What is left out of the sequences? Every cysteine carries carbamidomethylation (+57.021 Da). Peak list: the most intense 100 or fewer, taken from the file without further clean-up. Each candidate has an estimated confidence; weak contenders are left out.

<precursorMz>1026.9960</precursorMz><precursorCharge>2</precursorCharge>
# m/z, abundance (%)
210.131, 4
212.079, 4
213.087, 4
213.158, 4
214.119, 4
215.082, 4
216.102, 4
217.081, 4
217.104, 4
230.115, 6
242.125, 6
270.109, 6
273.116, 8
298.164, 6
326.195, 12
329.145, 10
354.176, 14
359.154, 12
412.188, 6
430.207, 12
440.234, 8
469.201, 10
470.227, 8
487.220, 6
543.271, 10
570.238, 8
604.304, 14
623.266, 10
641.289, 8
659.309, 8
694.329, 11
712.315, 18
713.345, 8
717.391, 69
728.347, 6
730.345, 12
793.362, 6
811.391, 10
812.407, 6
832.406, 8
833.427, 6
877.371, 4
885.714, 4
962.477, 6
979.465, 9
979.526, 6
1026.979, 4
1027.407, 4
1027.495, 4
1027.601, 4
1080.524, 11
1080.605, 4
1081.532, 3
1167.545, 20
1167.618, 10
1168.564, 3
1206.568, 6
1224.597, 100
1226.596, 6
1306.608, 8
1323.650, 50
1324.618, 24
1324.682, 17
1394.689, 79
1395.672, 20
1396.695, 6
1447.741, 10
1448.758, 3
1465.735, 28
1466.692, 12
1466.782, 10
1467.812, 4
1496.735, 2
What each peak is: internal GGV (214.119), b3 (216.102), internal DT (217.081), b4 (273.116), internal GGVD (329.145), b5-H2O (354.176), internal DTAA (359.154), b6-H2O (469.201), b6 (487.220), y5 (604.304), b8-H2O (641.289), b8 (659.309), b9-H2O (712.315), y6 (717.391), b9 (730.345), b10-H2O (811.391), y7 (832.406), y8-NH3 (962.477), y9 (1080.524), y9 isotope (1081.532), y10 (1167.545), y11-H2O (1206.568), y11 (1224.597), y12-NH3 (1306.608), y12 (1323.650), y13 (1394.689), y14-H2O (1447.741), y14 (1465.735)
Best candidate: GTGGVDTAAVGSTFDISNLDR (very strong)
Modified residues: none
Formula: C85H137N25O34
Theoretical neutral mass: 2051.9760 Da
Precursor error: +0.7 ppm
Share of listed intensity explained: 63%
Bond coverage: 12 of 20
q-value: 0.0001
Measured neutral mass: 2051.977 Da

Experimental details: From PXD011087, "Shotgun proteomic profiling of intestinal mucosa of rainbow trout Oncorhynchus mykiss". In terms of species, the sample is from Oncorhynchus mykiss. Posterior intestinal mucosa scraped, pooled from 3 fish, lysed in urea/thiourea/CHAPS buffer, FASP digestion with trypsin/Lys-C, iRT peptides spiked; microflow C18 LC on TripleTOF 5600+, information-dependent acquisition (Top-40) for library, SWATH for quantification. Recorded for this sample: material: posterior intestinal mucosa; treatment: mock exposure (sterile tryptic soya broth); time: 3 days post exposure; extract: FASP tryptic digest. The protease used was trypsin. Measurements were performed with TripleTOF 5600 as the instrument.